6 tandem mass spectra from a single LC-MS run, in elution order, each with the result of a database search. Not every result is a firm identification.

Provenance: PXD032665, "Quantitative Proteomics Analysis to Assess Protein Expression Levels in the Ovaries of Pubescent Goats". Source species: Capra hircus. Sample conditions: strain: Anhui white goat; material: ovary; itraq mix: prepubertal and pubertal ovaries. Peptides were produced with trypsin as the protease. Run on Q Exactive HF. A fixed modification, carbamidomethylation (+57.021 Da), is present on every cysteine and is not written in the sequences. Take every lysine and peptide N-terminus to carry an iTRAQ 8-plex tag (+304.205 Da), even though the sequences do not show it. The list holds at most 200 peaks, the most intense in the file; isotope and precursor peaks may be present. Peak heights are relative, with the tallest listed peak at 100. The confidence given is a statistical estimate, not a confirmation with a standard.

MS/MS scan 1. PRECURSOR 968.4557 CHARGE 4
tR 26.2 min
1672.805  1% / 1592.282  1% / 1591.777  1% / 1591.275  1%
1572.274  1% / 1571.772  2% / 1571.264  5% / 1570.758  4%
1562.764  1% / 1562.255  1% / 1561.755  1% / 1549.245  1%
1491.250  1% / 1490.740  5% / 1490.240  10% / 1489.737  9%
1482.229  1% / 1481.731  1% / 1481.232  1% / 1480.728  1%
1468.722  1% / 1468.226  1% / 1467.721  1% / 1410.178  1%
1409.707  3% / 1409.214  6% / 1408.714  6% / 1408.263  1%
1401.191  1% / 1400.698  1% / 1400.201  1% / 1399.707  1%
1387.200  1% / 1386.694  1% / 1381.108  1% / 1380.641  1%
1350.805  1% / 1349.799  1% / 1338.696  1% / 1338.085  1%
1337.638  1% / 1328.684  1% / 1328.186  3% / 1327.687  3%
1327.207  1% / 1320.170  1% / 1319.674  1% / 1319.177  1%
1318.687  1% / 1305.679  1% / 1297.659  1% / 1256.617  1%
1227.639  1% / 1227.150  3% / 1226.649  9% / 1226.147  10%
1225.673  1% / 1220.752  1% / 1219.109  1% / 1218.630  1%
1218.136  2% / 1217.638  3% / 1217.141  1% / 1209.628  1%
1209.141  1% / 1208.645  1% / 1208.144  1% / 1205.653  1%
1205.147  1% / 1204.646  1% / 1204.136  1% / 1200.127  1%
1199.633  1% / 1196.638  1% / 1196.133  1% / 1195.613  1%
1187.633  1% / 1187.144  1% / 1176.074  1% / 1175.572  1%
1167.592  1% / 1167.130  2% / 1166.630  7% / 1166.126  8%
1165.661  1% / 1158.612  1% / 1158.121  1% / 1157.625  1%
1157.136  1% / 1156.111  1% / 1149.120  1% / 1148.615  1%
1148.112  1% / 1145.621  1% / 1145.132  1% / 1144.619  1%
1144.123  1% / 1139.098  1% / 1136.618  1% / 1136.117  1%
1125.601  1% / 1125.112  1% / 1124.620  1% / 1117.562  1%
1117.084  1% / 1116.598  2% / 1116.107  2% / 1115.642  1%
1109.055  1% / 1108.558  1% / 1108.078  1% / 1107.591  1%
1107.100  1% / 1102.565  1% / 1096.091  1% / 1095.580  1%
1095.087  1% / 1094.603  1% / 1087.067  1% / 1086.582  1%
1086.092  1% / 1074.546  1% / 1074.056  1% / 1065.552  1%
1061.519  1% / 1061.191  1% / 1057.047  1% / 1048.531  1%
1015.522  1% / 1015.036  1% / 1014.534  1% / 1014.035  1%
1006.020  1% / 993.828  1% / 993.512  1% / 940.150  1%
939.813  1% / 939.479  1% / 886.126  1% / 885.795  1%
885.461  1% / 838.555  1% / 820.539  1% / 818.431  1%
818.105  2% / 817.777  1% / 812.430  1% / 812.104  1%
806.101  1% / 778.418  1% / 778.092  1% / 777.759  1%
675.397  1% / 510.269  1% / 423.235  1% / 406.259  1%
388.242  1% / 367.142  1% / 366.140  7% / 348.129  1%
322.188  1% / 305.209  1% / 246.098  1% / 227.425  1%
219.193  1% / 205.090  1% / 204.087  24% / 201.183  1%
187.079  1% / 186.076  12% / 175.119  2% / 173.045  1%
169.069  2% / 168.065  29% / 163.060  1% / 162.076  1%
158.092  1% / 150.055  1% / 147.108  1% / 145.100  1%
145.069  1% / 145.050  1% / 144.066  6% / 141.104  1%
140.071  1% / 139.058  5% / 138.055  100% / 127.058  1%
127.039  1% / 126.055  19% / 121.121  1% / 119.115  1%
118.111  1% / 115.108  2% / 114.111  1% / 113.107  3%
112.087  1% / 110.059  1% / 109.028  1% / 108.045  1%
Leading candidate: unidentified

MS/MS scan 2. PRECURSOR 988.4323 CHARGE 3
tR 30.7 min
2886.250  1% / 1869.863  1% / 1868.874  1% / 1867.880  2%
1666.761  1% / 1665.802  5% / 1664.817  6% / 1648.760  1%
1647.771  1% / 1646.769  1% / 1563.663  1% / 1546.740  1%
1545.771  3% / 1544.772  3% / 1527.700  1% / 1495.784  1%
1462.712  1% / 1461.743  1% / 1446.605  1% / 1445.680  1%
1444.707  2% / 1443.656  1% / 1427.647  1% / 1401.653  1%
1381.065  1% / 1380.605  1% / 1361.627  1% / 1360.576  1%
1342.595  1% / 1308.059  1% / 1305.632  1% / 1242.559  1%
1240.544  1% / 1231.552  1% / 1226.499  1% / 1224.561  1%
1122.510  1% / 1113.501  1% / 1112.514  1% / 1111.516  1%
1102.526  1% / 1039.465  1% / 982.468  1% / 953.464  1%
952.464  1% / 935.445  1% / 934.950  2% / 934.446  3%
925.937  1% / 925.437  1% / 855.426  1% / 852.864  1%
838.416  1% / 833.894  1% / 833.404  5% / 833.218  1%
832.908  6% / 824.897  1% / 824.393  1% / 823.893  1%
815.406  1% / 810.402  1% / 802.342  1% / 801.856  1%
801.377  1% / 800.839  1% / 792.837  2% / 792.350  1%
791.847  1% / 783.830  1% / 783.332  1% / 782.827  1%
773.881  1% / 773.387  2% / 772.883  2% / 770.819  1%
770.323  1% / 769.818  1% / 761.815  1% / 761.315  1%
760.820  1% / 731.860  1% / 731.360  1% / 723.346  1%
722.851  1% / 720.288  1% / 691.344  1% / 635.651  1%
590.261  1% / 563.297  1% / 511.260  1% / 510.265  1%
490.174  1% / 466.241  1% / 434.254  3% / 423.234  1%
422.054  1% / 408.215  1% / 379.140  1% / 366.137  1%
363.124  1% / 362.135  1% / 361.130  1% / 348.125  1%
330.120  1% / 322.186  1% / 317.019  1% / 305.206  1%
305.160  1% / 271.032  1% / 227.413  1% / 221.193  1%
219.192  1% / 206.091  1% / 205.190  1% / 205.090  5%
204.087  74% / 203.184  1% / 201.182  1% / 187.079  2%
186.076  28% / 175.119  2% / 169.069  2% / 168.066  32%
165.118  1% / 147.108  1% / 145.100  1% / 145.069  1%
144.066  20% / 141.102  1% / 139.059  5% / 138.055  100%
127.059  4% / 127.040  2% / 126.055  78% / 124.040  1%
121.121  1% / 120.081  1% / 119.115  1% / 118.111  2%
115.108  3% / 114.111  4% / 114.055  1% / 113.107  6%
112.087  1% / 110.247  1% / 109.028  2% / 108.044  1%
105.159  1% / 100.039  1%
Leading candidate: EEQFN[+1501.5553]STFR
Probability correct: 90%
Modifications: an N-glycan of composition HexNAc5Hex3 on N5
Mass error: -0.2 ppm
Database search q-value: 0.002
Marked peaks: 175.119 y1 | 434.254 b1 | 563.297 b2 | 691.344 b3 | 934.446 b5-H2O | 138.055 HexNAc fragment | 144.066 HexNAc fragment | 168.066 HexNAc-2H2O | 186.076 HexNAc-H2O | 204.087 HexNAc | 832.908 Y1^2 | 1461.743 Y0 | 1664.817 Y1 | 1867.880 Y2 | 112.087 immonium R-NH3 | 113.107 reporter ion | 114.111 reporter ion | 115.108 reporter ion | 118.111 reporter ion | 119.115 reporter ion | 121.121 reporter ion | 139.059 HexNAc fragment isotope | 145.069 HexNAc fragment isotope | 169.069 HexNAc-2H2O isotope | 187.079 HexNAc-H2O isotope | 205.090 HexNAc isotope | 206.091 HexNAc 2nd isotope | 833.404 Y1^2 isotope | 935.445 b5-H2O isotope | 1868.874 Y2 isotope | 1869.863 Y2 2nd isotope

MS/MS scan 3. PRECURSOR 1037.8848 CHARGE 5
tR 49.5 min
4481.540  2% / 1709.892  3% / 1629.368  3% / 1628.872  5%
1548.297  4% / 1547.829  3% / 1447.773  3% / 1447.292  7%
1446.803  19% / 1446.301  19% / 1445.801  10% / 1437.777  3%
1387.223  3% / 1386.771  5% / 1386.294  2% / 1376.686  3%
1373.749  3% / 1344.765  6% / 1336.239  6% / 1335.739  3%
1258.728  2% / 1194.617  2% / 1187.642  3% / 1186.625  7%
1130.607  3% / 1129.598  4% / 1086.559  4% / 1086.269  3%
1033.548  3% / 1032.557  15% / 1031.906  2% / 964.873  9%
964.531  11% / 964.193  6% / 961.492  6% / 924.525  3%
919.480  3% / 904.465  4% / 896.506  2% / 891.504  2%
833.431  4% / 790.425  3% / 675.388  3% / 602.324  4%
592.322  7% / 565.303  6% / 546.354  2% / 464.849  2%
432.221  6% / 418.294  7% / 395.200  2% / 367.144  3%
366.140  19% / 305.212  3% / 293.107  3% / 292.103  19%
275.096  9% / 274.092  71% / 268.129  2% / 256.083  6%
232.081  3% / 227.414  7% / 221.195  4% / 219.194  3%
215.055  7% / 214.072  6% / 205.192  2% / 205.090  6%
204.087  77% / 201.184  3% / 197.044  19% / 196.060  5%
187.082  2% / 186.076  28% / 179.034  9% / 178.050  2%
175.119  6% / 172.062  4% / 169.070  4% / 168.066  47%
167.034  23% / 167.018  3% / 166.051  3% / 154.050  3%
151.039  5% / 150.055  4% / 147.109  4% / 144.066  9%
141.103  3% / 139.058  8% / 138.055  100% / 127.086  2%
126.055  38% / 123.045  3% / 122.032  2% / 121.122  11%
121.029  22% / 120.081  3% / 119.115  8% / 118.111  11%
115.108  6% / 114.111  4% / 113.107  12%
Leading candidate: IQEDEILLDKN[+2495.8679]ITEHIR selected as M+2
Probability correct: 90%
Modifications: an N-glycan of composition HexNAc4Hex5NeuAc3 on N11
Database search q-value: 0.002
Organism: Capra hircus
Marked peaks: 175.119 y1 | 418.294 b1 | 546.354 b2 | 675.388 b3 | 790.425 b4 | 919.480 b5 | 1032.557 b6 | 1258.728 b8 | 1373.749 b9 | 138.055 HexNAc fragment | 144.066 HexNAc fragment | 168.066 HexNAc-2H2O | 186.076 HexNAc-H2O | 204.087 HexNAc | 274.092 NeuAc-H2O | 292.103 NeuAc | 366.140 HexHexNAc | 896.506 Y0^3 | 964.193 Y1^3 | 1031.906 Y2^3 | 1445.801 Y1^2 | 305.212 intact tag | 113.107 reporter ion | 114.111 reporter ion | 115.108 reporter ion | 118.111 reporter ion | 119.115 reporter ion | 121.122 reporter ion | 139.058 HexNAc fragment isotope | 169.070 HexNAc-2H2O isotope | 187.082 HexNAc-H2O isotope | 205.090 HexNAc isotope | 275.096 NeuAc-H2O isotope | 293.107 NeuAc isotope | 367.144 HexHexNAc isotope | 964.531 Y1^3 isotope | 964.873 Y1^3 2nd isotope | 1446.301 Y1^2 isotope | 1446.803 Y1^2 2nd isotope

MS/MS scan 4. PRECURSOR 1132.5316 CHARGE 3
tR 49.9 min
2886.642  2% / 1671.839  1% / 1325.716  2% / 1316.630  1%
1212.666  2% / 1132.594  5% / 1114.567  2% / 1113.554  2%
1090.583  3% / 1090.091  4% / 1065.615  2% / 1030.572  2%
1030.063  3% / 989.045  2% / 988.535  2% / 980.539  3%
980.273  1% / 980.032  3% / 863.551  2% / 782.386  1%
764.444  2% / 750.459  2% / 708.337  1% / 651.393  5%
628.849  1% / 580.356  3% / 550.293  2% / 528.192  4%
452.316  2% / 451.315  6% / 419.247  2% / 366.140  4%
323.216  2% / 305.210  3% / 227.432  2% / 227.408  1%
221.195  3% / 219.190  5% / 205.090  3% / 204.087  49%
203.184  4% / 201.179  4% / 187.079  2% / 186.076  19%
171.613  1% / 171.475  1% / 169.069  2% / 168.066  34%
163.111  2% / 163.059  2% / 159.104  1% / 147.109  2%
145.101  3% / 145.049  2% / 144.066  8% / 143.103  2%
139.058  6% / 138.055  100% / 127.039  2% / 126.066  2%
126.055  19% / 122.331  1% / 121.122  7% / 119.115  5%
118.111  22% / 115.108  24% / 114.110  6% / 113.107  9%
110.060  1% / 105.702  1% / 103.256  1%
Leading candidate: N[+1419.5022]MTLFSDLVAEK
Probability correct: 90%
Modifications: an N-glycan of composition HexNAc3Hex5 on N1
Mass error: -6.0 ppm
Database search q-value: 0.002
Organism: Capra hircus
Marked peaks: 451.315 y1 | 580.356 y2 | 651.393 y3 | 750.459 y4 | 863.551 y5 | 1065.615 y7 | 1212.666 y8 | 550.293 b2 | 1113.554 b7 | 1325.716 b9 | 138.055 HexNAc fragment | 144.066 HexNAc fragment | 168.066 HexNAc-2H2O | 186.076 HexNAc-H2O | 204.087 HexNAc | 366.140 HexHexNAc | 528.192 Hex2HexNAc | 988.535 Y0^2 | 1090.091 Y1^2 | 305.210 intact tag | 113.107 reporter ion | 114.110 reporter ion | 115.108 reporter ion | 118.111 reporter ion | 119.115 reporter ion | 121.122 reporter ion | 139.058 HexNAc fragment isotope | 169.069 HexNAc-2H2O isotope | 187.079 HexNAc-H2O isotope | 205.090 HexNAc isotope | 452.316 y1 isotope | 989.045 Y0^2 isotope | 1114.567 b7 isotope

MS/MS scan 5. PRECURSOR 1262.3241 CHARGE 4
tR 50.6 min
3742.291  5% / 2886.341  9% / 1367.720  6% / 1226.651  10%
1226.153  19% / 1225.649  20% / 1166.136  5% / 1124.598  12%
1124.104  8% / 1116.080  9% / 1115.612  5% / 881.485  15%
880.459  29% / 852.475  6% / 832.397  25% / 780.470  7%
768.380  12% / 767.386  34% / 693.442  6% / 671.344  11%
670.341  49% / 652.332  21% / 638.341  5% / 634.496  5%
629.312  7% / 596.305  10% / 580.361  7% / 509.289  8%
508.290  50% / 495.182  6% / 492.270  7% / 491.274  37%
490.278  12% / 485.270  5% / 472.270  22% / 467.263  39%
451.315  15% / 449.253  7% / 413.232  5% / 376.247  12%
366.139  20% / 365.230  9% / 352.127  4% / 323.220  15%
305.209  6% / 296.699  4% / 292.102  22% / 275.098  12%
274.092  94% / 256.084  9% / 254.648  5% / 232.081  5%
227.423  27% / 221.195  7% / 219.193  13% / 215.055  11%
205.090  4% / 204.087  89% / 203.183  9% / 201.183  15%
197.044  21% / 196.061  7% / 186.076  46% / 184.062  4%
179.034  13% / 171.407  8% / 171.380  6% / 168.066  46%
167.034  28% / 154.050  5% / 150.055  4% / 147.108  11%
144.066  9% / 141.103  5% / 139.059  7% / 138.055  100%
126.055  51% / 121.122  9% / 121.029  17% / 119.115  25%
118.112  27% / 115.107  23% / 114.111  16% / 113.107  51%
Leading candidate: ADFELPQNFTSLEK plus an N-glycan near 2799 Da; its composition is open
Probability correct: 90%
Marked peaks: 451.315 y1 | 580.361 y2 | 693.442 y3 | 780.470 y4 | 1367.720 y9 | 376.247 b1 | 491.274 b2 | 638.341 b3 | 767.386 b4 | 880.459 b5 | 852.475 a5 | 138.055 HexNAc fragment | 144.066 HexNAc fragment | 168.066 HexNAc-2H2O | 186.076 HexNAc-H2O | 204.087 HexNAc | 274.092 NeuAc-H2O | 292.102 NeuAc | 366.139 HexHexNAc | 1124.104 Y0^2 | 1225.649 Y1^2 | 305.209 intact tag | 113.107 reporter ion | 114.111 reporter ion | 115.107 reporter ion | 118.112 reporter ion | 119.115 reporter ion | 121.122 reporter ion | 139.059 HexNAc fragment isotope | 205.090 HexNAc isotope | 275.098 NeuAc-H2O isotope | 1124.598 Y0^2 isotope | 1226.153 Y1^2 isotope | 1226.651 Y1^2 2nd isotope

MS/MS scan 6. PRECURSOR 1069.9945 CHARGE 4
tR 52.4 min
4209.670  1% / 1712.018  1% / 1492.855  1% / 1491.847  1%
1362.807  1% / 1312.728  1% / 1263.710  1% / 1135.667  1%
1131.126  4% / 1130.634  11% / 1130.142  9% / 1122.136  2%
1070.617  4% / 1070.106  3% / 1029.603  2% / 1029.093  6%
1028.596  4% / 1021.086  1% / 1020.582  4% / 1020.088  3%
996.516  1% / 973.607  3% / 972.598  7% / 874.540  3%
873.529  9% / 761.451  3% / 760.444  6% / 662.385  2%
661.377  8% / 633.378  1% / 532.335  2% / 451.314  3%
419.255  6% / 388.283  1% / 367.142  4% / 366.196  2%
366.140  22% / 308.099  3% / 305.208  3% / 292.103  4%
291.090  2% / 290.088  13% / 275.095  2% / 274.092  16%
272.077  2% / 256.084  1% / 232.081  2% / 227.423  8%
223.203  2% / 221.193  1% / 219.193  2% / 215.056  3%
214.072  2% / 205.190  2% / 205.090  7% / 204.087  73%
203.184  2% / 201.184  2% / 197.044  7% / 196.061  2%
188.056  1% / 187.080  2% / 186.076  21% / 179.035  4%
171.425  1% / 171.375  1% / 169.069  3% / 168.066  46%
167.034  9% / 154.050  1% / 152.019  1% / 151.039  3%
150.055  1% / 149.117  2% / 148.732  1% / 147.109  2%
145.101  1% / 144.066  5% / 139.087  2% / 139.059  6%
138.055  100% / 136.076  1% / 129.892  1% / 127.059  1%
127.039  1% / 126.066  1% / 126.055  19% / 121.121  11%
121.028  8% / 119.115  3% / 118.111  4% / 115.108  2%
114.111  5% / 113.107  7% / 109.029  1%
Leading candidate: NLEVIVYQVEN[+2220.7674]K
Probability correct: 90%
Modifications: an N-glycan of composition HexNAc4Hex5NeuAc1NeuGc1 on N11
Mass error: -0.2 ppm
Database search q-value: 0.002
Marked peaks: 451.314 y1 | 419.255 b1 | 532.335 b2 | 661.377 b3 | 760.444 b4 | 873.529 b5 | 972.598 b6 | 1135.667 b7 | 1263.710 b8 | 1491.847 b10 | 633.378 a3 | 138.055 HexNAc fragment | 144.066 HexNAc fragment | 168.066 HexNAc-2H2O | 186.076 HexNAc-H2O | 204.087 HexNAc | 274.092 NeuAc-H2O | 290.088 NeuGc-H2O | 292.103 NeuAc | 308.099 NeuGc | 366.140 HexHexNAc | 1028.596 Y0^2 | 1130.142 Y1^2 | 136.076 immonium Y | 305.208 intact tag | 113.107 reporter ion | 114.111 reporter ion | 115.108 reporter ion | 118.111 reporter ion | 119.115 reporter ion | 121.121 reporter ion | 139.059 HexNAc fragment isotope | 169.069 HexNAc-2H2O isotope | 187.080 HexNAc-H2O isotope | 205.090 HexNAc isotope | 275.095 NeuAc-H2O isotope | 291.090 NeuGc-H2O isotope | 367.142 HexHexNAc isotope | 662.385 b3 isotope | 761.451 b4 isotope | 874.540 b5 isotope | 973.607 b6 isotope | 1029.093 Y0^2 isotope | 1029.603 Y0^2 2nd isotope | 1130.634 Y1^2 isotope | 1492.855 b10 isotope